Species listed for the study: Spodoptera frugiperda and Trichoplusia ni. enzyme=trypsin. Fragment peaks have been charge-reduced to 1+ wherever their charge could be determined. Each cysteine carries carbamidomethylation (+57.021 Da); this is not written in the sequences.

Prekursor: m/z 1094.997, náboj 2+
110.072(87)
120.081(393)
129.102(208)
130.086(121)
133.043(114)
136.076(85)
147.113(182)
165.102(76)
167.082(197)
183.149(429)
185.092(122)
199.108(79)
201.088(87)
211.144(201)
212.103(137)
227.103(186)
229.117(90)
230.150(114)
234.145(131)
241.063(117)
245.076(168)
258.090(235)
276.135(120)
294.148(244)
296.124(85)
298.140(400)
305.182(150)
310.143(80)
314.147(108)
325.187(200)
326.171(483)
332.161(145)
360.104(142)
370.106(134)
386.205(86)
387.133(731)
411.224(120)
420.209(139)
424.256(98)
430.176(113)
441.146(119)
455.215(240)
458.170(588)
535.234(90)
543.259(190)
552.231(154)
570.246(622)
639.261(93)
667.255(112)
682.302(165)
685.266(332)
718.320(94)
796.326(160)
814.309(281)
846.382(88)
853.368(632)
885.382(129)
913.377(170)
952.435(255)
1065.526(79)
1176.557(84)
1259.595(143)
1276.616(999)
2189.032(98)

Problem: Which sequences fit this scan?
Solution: PLDEDDEVPNLVGNFDDASK
Chance of being right: 0.99

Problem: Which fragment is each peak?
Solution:
* 147.113 = y1+
* 234.145 = y2+
* 305.182 = y3+
* 420.209 = y4+
* 535.234 = y5+
* 682.302 = y6+
* 853.368 = y8+
* 952.435 = y9+
* 1065.526 = y10+
* 1276.616 = y12+
* 211.144 = b2+
* 326.171 = b3+
* 455.215 = b4+
* 570.246 = b5+
* 685.266 = b6+
* 814.309 = b7+
* 913.377 = b8+
* 129.102 = y1-H2O+
* 130.086 = y1-NH3+
* 1259.595 = y12-NH3+
* 552.231 = b5-H2O+
* 667.255 = b6-H2O+
* 183.149 = a2+
* 885.382 = a8+
* 212.103 = int. PN
* 229.117 = int. LD
* 245.076 = int. DE
* 325.187 = int. PNL
* 360.104 = int. DED
* 424.256 = int. VPNL
* 120.081 = immonium F

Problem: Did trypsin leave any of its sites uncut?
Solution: Missed sites: 0.

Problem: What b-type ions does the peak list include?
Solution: b2, b3, b4, b5, b6, b7 and b8.